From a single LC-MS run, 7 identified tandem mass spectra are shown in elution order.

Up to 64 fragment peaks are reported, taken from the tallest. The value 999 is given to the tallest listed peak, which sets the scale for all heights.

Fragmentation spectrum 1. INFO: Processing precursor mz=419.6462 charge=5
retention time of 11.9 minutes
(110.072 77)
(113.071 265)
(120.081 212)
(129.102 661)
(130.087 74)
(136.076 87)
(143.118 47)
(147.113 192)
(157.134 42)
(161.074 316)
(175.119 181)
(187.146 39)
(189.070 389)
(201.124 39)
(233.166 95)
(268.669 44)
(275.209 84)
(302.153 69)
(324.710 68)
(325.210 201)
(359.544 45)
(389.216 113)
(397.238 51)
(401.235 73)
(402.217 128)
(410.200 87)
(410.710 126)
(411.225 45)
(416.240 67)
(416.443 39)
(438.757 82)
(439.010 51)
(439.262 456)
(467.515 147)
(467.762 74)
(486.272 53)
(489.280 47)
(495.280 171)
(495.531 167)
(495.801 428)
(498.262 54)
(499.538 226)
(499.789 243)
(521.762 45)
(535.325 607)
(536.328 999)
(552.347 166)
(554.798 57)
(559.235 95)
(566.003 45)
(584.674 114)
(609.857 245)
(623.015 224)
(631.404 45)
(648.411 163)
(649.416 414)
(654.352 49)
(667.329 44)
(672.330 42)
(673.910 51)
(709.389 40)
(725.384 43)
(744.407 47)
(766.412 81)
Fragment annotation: imm(H) = 110.072, imm(Y) = 136.076, y1 = 175.119, prec-NH3(5+) = 416.240, prec-NH3(5+)+i = 416.443, b8(2+) = 438.757, y7(2+) = 439.262, y8(2+) = 495.801, y9(2+) = 552.347, y15(3+) = 584.674, y10(2+) = 609.857, y16(3+) = 623.015, y11(2+) = 673.910
Plausible peptides:
#1 VKDGGKYKDIIARPQHLR 90%
Mods: none | Bonds covered: 8 of 17

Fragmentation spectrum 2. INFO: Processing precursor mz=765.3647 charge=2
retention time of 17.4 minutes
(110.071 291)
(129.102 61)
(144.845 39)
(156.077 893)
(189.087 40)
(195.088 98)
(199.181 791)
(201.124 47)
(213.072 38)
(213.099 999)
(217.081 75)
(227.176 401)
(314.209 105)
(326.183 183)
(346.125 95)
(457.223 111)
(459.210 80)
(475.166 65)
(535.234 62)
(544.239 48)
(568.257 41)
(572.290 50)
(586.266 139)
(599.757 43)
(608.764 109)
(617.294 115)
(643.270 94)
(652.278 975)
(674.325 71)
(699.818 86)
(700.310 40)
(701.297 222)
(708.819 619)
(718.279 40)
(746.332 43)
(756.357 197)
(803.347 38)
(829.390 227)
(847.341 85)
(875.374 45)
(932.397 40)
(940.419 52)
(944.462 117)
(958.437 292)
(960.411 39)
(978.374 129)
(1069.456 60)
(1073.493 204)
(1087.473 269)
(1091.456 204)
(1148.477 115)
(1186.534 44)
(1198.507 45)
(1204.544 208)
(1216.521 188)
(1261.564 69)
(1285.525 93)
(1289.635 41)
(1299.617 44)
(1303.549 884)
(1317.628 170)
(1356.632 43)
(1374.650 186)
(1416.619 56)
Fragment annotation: imm(H) = 110.071, y1 = 156.077, int(SE-CO) = 189.087, y2-H2O = 195.088, a2 = 199.181, int(LS) = 201.124, y2 = 213.099, int(SE) = 217.081, b2 = 227.176, b3 = 314.209, y3 = 326.183, int(SEE) = 346.125, y4 = 457.223, int(LSEE) = 459.210, int(SEEE) = 475.166, y9-H2O(2+) = 535.234, y9(2+) = 544.239, y5-H2O = 568.257, b5 = 572.290, y5 = 586.266, y10-H2O(2+) = 599.757, y10(2+) = 608.764, y11-H2O(2+) = 643.270, y11(2+) = 652.278, y12-H2O(2+) = 699.818, y12-NH3(2+) = 700.310, y6 = 701.297, y12(2+) = 708.819, prec-H2O(2+) = 756.357, y7 = 829.390, y8-H2O = 940.419, b8 = 944.462, y8 = 958.437, y9-H2O = 1069.456, b9 = 1073.493, y9 = 1087.473, b10-H2O = 1186.534, y10-H2O = 1198.507, b10 = 1204.544, y10 = 1216.521, a11 = 1289.635, b11-H2O = 1299.617, y11 = 1303.549, b11 = 1317.628, b12-H2O = 1356.632, b12 = 1374.650, y12 = 1416.619
Plausible peptides:
#1 ILSEEEKDEMIGH 99%
Mods: none | Bonds covered: 12 of 12

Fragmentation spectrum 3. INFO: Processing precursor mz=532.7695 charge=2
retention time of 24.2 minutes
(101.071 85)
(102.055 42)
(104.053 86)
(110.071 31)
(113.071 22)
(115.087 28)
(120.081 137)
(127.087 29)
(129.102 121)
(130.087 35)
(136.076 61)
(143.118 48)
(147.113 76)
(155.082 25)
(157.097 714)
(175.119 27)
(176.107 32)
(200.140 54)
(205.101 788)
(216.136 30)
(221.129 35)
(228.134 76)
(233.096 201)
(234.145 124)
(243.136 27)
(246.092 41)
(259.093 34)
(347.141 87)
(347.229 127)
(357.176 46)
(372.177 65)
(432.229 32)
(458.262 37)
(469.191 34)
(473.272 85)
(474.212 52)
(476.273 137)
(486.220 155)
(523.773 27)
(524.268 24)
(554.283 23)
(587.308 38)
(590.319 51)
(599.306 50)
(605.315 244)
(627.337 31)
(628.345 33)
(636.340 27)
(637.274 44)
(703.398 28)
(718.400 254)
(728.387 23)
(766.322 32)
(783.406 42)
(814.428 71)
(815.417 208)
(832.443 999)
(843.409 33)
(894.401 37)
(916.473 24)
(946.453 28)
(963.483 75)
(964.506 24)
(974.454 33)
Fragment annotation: imm(E) = 102.055, imm(M) = 104.053, y1-H2O = 129.102, y1-NH3 = 130.087, y1 = 147.113, int(NL-CO) = 200.140, a2 = 205.101, y2-H2O = 216.136, int(NL) = 228.134, b2 = 233.096, y2 = 234.145, int(LE) = 243.136, int(MN) = 246.092, int(EE) = 259.093, b3 = 347.141, y3 = 347.229, int(NLE) = 357.176, int(LEE) = 372.177, y4-H2O = 458.262, y4 = 476.273, int(NLEE) = 486.220, y5-H2O = 587.308, y5 = 605.315, y6 = 718.400, y7-H2O = 814.428, y7-NH3 = 815.417, y7 = 832.443, y8-NH3 = 946.453, y8 = 963.483
Plausible peptides:
#1 TMNLEELSK 99%
Mods: none | Bonds covered: 8 of 8

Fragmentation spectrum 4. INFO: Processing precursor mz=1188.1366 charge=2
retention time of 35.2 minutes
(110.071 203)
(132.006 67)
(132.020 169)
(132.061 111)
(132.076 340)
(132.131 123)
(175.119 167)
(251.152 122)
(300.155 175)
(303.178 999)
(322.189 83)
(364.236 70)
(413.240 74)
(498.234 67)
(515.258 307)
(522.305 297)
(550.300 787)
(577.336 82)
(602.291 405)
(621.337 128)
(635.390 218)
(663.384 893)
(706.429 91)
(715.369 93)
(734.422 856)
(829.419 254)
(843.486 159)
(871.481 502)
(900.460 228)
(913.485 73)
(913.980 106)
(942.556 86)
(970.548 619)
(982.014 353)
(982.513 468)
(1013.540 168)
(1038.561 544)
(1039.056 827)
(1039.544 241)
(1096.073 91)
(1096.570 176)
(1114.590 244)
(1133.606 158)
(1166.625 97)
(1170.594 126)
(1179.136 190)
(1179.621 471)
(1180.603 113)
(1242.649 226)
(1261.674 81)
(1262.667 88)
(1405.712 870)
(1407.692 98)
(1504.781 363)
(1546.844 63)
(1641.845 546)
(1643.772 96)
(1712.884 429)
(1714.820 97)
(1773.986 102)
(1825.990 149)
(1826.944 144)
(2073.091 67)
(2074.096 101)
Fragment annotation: imm(H) = 110.071, y1 = 175.119, int(IH) = 251.152, b3 = 300.155, y3 = 303.178, int(HLA) = 322.189, int(IHL) = 364.236, b4 = 413.240, y5-NH3 = 498.234, y5 = 515.258, a5 = 522.305, b5 = 550.300, y6 = 602.291, a6 = 635.390, b6 = 663.384, a7 = 706.429, y7 = 715.369, b7 = 734.422, y8 = 829.419, a8 = 843.486, b8 = 871.481, y9 = 900.460, y17(2+) = 913.485, y17(2+)+i = 913.980, a9 = 942.556, b9 = 970.548, y18(2+) = 982.014, y18(2+)+i = 982.513, y10 = 1013.540, y19(2+) = 1038.561, y19(2+)+i = 1039.056, y20(2+) = 1096.073, y11-H2O = 1096.570, y11 = 1114.590, b10 = 1133.606, prec-H2O(2+) = 1179.136, prec-NH3(2+) = 1179.621, y12 = 1242.649, b11 = 1261.674, b11+i = 1262.667, y13 = 1405.712, y14 = 1504.781, b14 = 1546.844, y15 = 1641.845, y16 = 1712.884, b16 = 1773.986, b19 = 2073.091, b19+i = 2074.096
Plausible peptides:
#1 ALDIHLAHVYQTLANISPDGAR 99%
Mods: none | Bonds covered: 18 of 21

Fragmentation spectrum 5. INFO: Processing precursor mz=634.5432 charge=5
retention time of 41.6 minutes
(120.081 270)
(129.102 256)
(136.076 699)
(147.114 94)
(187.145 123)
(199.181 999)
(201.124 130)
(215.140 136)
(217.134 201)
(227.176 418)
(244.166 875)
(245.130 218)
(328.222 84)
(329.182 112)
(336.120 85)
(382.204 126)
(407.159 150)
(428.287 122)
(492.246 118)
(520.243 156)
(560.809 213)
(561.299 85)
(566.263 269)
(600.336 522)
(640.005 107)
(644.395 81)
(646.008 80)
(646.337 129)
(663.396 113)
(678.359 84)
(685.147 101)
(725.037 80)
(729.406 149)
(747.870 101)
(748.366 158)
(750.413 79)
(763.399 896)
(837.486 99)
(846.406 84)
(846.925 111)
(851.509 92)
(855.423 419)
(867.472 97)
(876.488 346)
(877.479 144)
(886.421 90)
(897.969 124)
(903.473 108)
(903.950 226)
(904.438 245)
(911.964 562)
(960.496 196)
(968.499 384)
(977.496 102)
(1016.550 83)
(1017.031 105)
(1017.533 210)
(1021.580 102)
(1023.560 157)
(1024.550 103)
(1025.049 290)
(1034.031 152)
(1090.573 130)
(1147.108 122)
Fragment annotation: imm(F) = 120.081, y1-H2O = 129.102, imm(Y) = 136.076, y1 = 147.114, int(IT-CO) = 187.145, a2 = 199.181, int(IT) = 215.140, int(PF-CO) = 217.134, b2 = 227.176, y2 = 244.166, int(PF) = 245.130, b3 = 328.222, int(TIN) = 329.182, int(YGD) = 336.120, y7(2+) = 382.204, int(YGDA) = 407.159, y4 = 428.287, y10(2+) = 560.809, y6 = 600.336, b16(3+) = 646.008, b16(3+)+i = 646.337, y7 = 763.399, y8 = 876.488, b16(2+) = 968.499, y9 = 1023.560, b17(2+) = 1025.049, b19(2+) = 1147.108
Plausible peptides:
#1 IITINPHETHIKEFFDIPFIYGDAIPK 90%
Mods: none | Bonds covered: 11 of 26

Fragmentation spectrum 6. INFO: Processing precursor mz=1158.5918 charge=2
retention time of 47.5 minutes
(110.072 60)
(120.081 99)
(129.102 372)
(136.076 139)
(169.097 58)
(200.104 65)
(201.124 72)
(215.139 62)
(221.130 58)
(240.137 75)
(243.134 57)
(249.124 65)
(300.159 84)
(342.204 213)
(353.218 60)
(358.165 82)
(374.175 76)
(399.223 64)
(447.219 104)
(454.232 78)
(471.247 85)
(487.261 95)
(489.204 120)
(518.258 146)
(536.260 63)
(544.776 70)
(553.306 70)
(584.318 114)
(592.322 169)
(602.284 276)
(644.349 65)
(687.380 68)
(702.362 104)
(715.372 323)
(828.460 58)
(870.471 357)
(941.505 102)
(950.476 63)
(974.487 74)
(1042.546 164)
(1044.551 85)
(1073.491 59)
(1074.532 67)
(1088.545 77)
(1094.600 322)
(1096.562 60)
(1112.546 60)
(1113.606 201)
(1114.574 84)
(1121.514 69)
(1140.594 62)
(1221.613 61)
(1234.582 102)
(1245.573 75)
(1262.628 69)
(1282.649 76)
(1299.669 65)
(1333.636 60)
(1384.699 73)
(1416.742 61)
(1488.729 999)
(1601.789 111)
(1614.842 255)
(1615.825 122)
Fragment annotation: imm(F) = 120.081, y1-H2O = 129.102, b3 = 342.204, int(IEM) = 374.175, int(IPEN) = 454.232, int(LDIE) = 471.247, int(IEMI) = 487.261, int(DIEM) = 489.204, b5 = 584.318, a6 = 687.380, y6 = 702.362, b6 = 715.372, b7 = 828.460, y9-NH3 = 1074.532, y11 = 1262.628, y13 = 1488.729, y14 = 1601.789
Plausible peptides:
#1 ILDIEMIPENGFELEELSPK 90%
Mods: none | Bonds covered: 6 of 19

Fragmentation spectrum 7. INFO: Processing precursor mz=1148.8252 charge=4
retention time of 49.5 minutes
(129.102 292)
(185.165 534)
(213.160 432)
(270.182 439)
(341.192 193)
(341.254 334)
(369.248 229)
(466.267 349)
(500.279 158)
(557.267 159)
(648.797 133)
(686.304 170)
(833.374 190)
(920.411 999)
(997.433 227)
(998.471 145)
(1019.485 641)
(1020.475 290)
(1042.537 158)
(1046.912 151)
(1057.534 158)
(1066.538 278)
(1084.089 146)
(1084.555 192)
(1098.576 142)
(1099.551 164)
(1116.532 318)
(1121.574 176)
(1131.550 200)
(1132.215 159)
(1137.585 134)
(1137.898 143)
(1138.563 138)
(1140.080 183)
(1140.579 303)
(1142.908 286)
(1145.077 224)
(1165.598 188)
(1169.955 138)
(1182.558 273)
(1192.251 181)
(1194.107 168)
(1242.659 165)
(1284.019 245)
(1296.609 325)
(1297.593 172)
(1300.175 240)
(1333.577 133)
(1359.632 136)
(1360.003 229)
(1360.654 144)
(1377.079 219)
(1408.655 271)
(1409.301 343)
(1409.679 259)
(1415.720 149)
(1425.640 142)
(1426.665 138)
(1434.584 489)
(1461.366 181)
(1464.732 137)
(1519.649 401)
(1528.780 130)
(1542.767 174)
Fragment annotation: y1-H2O = 129.102, a2 = 185.165, b2 = 213.160, b3 = 270.182, y3 = 341.192, a4 = 341.254, b4 = 369.248, y5 = 557.267, y11(2+) = 648.797, y6 = 686.304, y7 = 833.374, y8 = 920.411, y17(2+) = 997.433, y9 = 1019.485, b29(3+) = 1099.551, y28(3+) = 1121.574, b30(3+) = 1137.585, y10 = 1182.558, b22(2+) = 1242.659, y11 = 1296.609, b23(2+) = 1300.175, y35(3+) = 1359.632, y36(3+) = 1408.655, y12 = 1425.640
Plausible peptides:
#1 IVGVFGNNDGEKTLLKEWLKEIDPDNELENYVSFETDGHK 90%
Mods: none | Bonds covered: 16 of 39

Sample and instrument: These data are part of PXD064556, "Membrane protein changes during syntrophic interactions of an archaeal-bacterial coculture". The study's record names Nitratidesulfovibrio vulgaris str. Hildenborough and Methanococcus maripaludis S2. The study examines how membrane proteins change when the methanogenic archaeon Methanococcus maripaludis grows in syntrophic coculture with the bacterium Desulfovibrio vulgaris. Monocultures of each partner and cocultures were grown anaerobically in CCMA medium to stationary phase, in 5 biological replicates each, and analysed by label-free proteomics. Sample details: treatment: monoculture; material: whole cells; medium: CCMA medium, anaerobic, 37 °C; time: stationary phase. Proteins were cut into peptides with trypsin. MS2 spectra: HCD, acquired on Orbitrap Exploris 480.